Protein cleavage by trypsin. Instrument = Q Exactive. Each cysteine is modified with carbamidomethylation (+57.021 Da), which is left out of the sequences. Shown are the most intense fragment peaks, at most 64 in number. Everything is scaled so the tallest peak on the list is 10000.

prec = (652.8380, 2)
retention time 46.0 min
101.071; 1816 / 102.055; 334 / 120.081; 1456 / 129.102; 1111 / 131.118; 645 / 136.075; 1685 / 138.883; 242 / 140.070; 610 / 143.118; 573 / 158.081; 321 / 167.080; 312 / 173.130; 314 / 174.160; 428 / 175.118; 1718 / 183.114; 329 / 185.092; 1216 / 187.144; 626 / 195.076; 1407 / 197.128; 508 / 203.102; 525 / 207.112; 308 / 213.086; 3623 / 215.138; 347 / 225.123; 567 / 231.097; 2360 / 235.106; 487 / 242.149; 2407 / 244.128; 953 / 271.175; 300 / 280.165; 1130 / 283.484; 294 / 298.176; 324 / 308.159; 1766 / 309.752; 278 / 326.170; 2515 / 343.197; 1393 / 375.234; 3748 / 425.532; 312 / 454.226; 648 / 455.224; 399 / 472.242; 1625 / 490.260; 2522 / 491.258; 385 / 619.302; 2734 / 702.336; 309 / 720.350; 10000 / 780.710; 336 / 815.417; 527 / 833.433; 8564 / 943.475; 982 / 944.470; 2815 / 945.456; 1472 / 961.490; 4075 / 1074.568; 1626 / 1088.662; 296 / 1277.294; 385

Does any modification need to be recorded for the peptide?
No.

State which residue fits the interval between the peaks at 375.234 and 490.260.
The gap amounts to 115.026; the matching residue is aspartate (D) at residue mass 115.027.

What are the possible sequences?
{"ETLQLTEDSLR": "99%"}

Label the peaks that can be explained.
720.350 -> y6, 833.433 -> y7, 961.490 -> y8, 375.234 -> y3, 213.086 -> b2-H2O, 944.470 -> y8-NH3, 619.302 -> y5, 490.260 -> y4, 326.170 -> b3-H2O, 242.149 -> int. LQ, 231.097 -> b2, 101.071 -> imm. Q, 175.118 -> y1, 1074.568 -> y9, 472.242 -> b4, 343.197 -> int. TLQ, 943.475 -> y8-H2O, 454.226 -> b4-H2O, 187.144 -> int. TL-CO, 815.417 -> b7, 203.102 -> a2, 197.128 -> int. TL-H2O, 215.138 -> int. TL, 102.055 -> a1, 702.336 -> y6-H2O, 271.175 -> y2-NH3